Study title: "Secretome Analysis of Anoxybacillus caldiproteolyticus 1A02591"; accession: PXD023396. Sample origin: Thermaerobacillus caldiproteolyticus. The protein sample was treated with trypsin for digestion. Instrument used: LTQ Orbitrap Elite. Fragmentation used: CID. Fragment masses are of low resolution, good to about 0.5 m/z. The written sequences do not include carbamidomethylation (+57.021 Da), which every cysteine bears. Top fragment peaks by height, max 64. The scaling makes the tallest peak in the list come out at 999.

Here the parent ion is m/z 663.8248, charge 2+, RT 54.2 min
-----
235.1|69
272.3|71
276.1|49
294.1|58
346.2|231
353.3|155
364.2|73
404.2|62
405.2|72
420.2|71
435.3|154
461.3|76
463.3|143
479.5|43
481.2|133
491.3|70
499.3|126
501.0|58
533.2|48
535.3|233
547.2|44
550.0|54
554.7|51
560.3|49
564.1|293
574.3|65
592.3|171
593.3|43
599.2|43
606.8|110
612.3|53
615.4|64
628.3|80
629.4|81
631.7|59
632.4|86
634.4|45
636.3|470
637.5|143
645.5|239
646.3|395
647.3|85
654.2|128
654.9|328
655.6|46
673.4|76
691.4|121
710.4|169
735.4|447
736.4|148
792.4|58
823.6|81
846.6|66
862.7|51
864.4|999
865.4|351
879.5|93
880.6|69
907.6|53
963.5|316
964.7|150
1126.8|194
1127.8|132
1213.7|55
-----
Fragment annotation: 346.2 [b3-H2O+] | 364.2 [b3+] | 420.2 [y4+] | 435.3 [a4+] | 463.3 [b4+] | 535.3 [y5+] | 564.1 [y10++] | 574.3 [b5-H2O+] | 592.3 [b5+] | 593.3 [b5+ M+1] | 636.3 [y6+] | 637.5 [y6+ M+1] | 654.9 [p-H2O++] | 673.4 [b6-H2O+] | 691.4 [b6+] | 735.4 [y7+] | 736.4 [y7+ M+1] | 792.4 [b7+] | 846.6 [y8-H2O+] | 864.4 [y8+] | 865.4 [y8+ M+1] | 879.5 [a8+] | 907.6 [b8+] | 963.5 [y9+] | 964.7 [y9+ M+1] | 1213.7 [y11+]
Putative IDs:
- LSYVEVTDEGSK, probability 99%
Molecular formula: C57H91N13O23 | Monoisotopic mass: 1325.6351 Da | Precursor mass error: -0.0 ppm | Share of listed intensity explained: 60% | Bonds covered: 8 of 11 | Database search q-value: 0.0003 | From protein: Germination protease (gpr, A0A7V9Z3U1) | Protein positions: 54-65